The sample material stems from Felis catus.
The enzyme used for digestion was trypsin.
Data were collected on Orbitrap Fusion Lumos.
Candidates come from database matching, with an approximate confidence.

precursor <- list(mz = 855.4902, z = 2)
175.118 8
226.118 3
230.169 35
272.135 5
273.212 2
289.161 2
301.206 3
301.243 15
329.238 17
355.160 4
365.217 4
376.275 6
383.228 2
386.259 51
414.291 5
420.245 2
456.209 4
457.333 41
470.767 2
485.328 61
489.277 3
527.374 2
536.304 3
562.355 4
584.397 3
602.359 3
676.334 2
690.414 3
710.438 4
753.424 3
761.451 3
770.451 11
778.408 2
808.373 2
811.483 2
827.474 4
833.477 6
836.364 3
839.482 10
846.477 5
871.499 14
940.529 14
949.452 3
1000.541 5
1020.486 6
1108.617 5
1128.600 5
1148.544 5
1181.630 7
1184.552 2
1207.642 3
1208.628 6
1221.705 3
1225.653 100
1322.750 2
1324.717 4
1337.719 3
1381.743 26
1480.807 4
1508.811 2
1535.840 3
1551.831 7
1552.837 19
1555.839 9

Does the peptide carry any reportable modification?
Modified: yes (a TMT 6/10/11-plex tag on the N-terminus).

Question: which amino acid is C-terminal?
Arginine (R).

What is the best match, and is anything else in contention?
[TMT6plex]-VGVPQETPALTVNR [very high]

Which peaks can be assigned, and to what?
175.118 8 [y1+]
226.118 3 [internal-PQ]
230.169 35 [tag ion]
272.135 5 [y2-NH3+]
273.212 2 [unassigned]
289.161 2 [y2+]
301.206 3 [unassigned]
301.243 15 [a1+]
329.238 17 [b1+]
355.160 4 [internal-PQE]
365.217 4 [unassigned]
376.275 6 [unassigned]
383.228 2 [internal-TPAL]
386.259 51 [b2+]
414.291 5 [unassigned]
420.245 2 [unassigned]
456.209 4 [internal-PQET]
457.333 41 [a3+]
470.767 2 [unassigned]
485.328 61 [b3+]
489.277 3 [y4+]
527.374 2 [unassigned]
536.304 3 [unassigned]
562.355 4 [unassigned]
584.397 3 [unassigned]
602.359 3 [y5+]
676.334 2 [unassigned]
690.414 3 [unassigned]
710.438 4 [b5+]
753.424 3 [y7-NH3+]
761.451 3 [unassigned]
770.451 11 [y7+]
778.408 2 [unassigned]
808.373 2 [unassigned]
811.483 2 [a6+]
827.474 4 [unassigned]
833.477 6 [unassigned]
836.364 3 [unassigned]
839.482 10 [b6+]
846.477 5 [parent-H2O++]
871.499 14 [y8+]
940.529 14 [b7+]
949.452 3 [unassigned]
1000.541 5 [y9+]
1020.486 6 [unassigned]
1108.617 5 [b9+]
1128.600 5 [y10+]
1148.544 5 [unassigned]
1181.630 7 [unassigned]
1184.552 2 [unassigned]
1207.642 3 [y11-H2O+]
1208.628 6 [y11-NH3+]
1221.705 3 [b10+]
1225.653 100 [y11+]
1322.750 2 [b11+]
1324.717 4 [y12+]
1337.719 3 [unassigned]
1381.743 26 [y13+]
1480.807 4 [unassigned]
1508.811 2 [unassigned]
1535.840 3 [unassigned]
1551.831 7 [unassigned]
1552.837 19 [unassigned]
1555.839 9 [unassigned]